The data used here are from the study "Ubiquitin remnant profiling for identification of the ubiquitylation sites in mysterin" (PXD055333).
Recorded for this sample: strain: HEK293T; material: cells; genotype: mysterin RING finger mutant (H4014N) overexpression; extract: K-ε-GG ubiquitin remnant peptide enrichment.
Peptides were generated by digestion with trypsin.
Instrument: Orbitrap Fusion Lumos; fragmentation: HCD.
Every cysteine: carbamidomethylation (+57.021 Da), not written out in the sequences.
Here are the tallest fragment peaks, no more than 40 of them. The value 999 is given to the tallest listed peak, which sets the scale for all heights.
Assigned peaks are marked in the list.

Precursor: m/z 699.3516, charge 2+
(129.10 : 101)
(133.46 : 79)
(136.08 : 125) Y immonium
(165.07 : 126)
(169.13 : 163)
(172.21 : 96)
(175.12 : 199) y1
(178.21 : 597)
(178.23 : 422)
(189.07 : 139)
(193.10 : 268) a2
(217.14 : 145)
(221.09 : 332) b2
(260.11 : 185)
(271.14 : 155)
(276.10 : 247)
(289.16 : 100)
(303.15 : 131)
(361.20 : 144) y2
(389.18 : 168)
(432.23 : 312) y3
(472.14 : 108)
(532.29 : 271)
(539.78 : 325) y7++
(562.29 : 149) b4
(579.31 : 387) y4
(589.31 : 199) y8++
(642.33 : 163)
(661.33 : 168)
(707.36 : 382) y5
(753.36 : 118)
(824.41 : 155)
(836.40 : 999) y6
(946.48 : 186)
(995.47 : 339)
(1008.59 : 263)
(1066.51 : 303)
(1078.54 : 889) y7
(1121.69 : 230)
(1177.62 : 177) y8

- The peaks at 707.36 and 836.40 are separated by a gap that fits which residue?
  The spacing of 129.04 matches glutamate (E), whose residue mass is 129.04.

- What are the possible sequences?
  {"GYVK[+114.0429]EQFAWR": 0.99}

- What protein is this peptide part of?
  Small ribosomal subunit protein eS10 (RPS10, P46783), residues 56 to 65.

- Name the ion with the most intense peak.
  Ion y6 is the peak at m/z 836.40: the last 6 residues (EQFAWR), charge 1+.

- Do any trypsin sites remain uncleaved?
  Missed cleavages: none.

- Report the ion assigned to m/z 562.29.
  m/z 562.29: b4, the first 4 residues (GYVK), charge 1+.